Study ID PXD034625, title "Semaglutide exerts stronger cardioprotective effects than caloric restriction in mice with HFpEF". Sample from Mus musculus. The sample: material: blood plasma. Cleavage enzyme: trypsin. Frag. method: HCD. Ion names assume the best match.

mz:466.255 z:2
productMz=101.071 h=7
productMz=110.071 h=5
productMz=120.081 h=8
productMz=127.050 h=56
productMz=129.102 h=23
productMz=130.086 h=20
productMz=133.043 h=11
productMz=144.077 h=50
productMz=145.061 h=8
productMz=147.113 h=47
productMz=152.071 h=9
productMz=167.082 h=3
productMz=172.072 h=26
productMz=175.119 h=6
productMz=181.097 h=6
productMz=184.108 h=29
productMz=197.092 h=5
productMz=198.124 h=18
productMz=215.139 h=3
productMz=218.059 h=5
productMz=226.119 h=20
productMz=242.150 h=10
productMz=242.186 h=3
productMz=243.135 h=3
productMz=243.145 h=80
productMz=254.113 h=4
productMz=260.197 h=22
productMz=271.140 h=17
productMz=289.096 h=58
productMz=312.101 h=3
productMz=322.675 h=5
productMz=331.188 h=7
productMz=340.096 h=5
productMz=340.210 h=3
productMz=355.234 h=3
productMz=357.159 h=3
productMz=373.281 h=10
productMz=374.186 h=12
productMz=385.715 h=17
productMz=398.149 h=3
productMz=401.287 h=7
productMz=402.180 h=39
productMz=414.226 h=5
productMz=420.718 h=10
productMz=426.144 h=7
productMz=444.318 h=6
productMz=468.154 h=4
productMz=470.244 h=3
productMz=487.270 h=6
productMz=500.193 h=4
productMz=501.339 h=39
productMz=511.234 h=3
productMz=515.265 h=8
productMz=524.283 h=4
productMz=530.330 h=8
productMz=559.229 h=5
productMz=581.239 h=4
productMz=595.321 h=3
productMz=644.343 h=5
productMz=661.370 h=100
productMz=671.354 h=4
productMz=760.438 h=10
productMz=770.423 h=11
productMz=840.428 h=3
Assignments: {"147.11": "y1", "260.20": "y2", "373.28": "y3", "444.32": "y4", "501.34": "y5", "661.37": "y6", "331.19": "y6 2+", "760.44": "y7", "172.07": "b1", "271.14": "b2", "559.23": "b5", "129.10": "y1-H2O", "130.09": "y1-NH3", "242.19": "y2-H2O", "644.34": "y6-NH3", "322.68": "y6-NH3 2+", "254.11": "b2-NH3", "144.08": "a1", "243.15": "a2", "218.06": "int C[Carbamidomethyl]G", "242.15": "int GAL", "289.10": "int C[Carbamidomethyl]GA", "355.23": "int GALI", "402.18": "int C[Carbamidomethyl]GAL", "133.04": "imm C(cam)"}
Peptide call: [Carbamidomethyl]-NVC[Carbamidomethyl]GALIK
Confidence in the match: 85%
Other candidates: none close
PTMs: carbamidomethylation on the N-terminus and carbamidomethylation on C3; Calculated monoisotopic mass: 930.4957 Da; Share of listed intensity explained: 65%; Backbone bonds with an ion: 7 of 7; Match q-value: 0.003; Protein match: Afamin (Afm, O89020); Species: Mus musculus; Residues whose order the peaks leave open: none